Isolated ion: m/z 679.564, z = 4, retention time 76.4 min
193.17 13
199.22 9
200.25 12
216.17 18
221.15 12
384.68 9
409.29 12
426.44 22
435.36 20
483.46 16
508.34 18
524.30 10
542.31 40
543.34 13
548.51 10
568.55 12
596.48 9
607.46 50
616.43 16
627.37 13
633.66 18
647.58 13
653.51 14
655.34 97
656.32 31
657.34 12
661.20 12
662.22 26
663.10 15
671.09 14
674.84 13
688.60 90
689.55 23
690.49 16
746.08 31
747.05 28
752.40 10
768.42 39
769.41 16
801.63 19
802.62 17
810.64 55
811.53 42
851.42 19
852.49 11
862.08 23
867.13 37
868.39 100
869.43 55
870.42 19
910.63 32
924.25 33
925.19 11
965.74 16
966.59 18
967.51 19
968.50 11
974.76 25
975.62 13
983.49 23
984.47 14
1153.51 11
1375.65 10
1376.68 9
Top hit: HSDSDILTNIEDPSSHVPEFSSSSK
Match confidence: near certain
Modified residues: none
Chemical formula: C114H175N31O46
Calculated mass: 2714.2307 Da
Bonds covered: 11 of 24
Observed mass: 2714.227 Da
Peptide ends: one end was not made by the enzyme
Residues the ladder does not order: H1-D5, P13-S14, S15-H16, P18-K25
Peak assignments:
| m/z | ion |
|---|---|
| 216.17 | y2-H2O |
| 384.68 | b7++ |
| 435.36 | b8++ |
| 524.30 | b5-H2O |
| 542.31 | b5 |
| 543.34 | b5 M+1 |
| 596.48 | y11++ |
| 655.34 | b6 |
| 656.32 | b6 M+1 |
| 671.09 | b12++ |
| 688.60 | y13++ |
| 746.08 | y14++ |
| 768.42 | b7 |
| 769.41 | b7 M+1 |
| 810.64 | y15++ |
| 851.42 | b8-H2O or y8-NH3 |
| 867.13 | y16++ |
| 868.39 | y8 |
| 924.25 | y17++ |
| 967.51 | y9 |
| 968.50 | y9 M+1 |
| 974.76 | y18++ |
| 983.49 | b9 |
| 984.47 | b9 M+1 |
| 1375.65 | y13 |
| 1376.68 | y13 M+1 |

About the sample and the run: Recorded for this sample: material: plasma extracellular vesicles. Cleaved with trypsin. Fragmentation: HCD; instrument: Orbitrap Fusion Lumos. Expect fragment mass errors of up to 0.5 m/z.